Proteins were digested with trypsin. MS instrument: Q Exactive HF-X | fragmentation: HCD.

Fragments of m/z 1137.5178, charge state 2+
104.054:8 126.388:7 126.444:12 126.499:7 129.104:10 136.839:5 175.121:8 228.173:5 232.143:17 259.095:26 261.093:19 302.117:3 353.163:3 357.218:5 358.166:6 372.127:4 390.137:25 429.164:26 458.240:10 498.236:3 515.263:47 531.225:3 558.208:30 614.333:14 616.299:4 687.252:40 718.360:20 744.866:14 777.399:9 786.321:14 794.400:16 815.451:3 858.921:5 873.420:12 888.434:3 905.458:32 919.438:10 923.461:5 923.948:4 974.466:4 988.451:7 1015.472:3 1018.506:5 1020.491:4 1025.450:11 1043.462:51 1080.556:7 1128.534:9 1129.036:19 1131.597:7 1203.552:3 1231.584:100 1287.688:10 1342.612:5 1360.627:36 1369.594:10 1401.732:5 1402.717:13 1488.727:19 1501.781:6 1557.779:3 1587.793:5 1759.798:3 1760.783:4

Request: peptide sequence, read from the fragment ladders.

The precursor ion (m/z 1137.5178, charge 2+) has a neutral mass of 2273.021 Da.

Beginning at water plus a proton (19.018), read the y ions from the C-terminus:
y1 175.121: +156.103 = R
y2 232.143: +57.022 = G
y4 458.240: +226.097 = a gap that may be E + P (this step gives no order)
y5 515.263: +57.023 = G
y6 614.333: +99.070 = V
y7 777.399: +163.066 = Y
y8 905.458: +128.059 = Q
y9 1020.491: +115.033 = D
y11 1231.584: +211.093 = a gap that may be N + P (this step gives no order)
y12 1360.627: +129.043 = E
y13 1488.727: +128.100 = K
y14 1587.793: +99.066 = V
Intact peptide (MH+) less the final y ion: 686.24 = unidentified residues

b-ion series, N-terminus onward, starting at 1.007 (a proton):
b? 429.164: +428.157 = unidentified residues
b? 558.208: +129.044 = E
b? 687.252: +129.044 = E
b? 786.321: +99.069 = V
b? 1043.462: +257.141 = a gap that may be E + K, or R + T (this step gives no order)
b? 1369.594: +326.132 = maybe Y + Y
b? 1759.798: +390.204 = unidentified residues

Sequence with mass gaps: [428.157]EEVKE[211.093]DQYVG[226.097]GR.

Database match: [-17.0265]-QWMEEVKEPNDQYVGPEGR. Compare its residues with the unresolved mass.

- [-17.0265]-QWM: calculated 428.152, observed 428.157
- PN: calculated 211.096, observed 211.093
- PE: calculated 226.095, observed 226.097
Its calculated mass is 2273.006 Da, and the precursor gives 2273.021.

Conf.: high, 90%
Fragment annotation: [(1231.584, "y11"), (1043.462, "b8"), (515.263, "y5"), (687.252, "b5"), (1360.627, "y12"), (905.458, "y8"), (558.208, "b4"), (259.095, "EE internal"), (429.164, "b3"), (390.137, "MEE internal"), (1488.727, "y13"), (261.093, "ME internal"), (232.143, "y2"), (794.400, "y14^2+"), (744.866, "y13^2+"), (786.321, "b6"), (614.333, "y6"), (1025.450, "b8-H2O"), (458.240, "y4"), (1369.594, "b11"), (777.399, "y7"), (175.121, "y1"), (104.054, "immonium M"), (358.166, "EEV internal"), (228.173, "VK internal"), (1342.612, "y12-H2O"), (858.921, "y15^2+"), (1587.793, "y14"), (357.218, "EVK internal"), (616.299, "y11^2+"), (372.127, "MEE-H2O internal"), (1020.491, "y9"), (888.434, "y8-NH3"), (1015.472, "a8"), (498.236, "y5-NH3"), (1759.798, "b14")]
Apparently also in the isolation window: DWQTDKVNGVLVSNPPYGER/2 at m/z 1137.57, with b2 302.117, b4 531.225, y6 718.360, b7 873.420, y8 919.438, y9 1018.506, y10 1131.597, y12 1287.688, y13 1401.732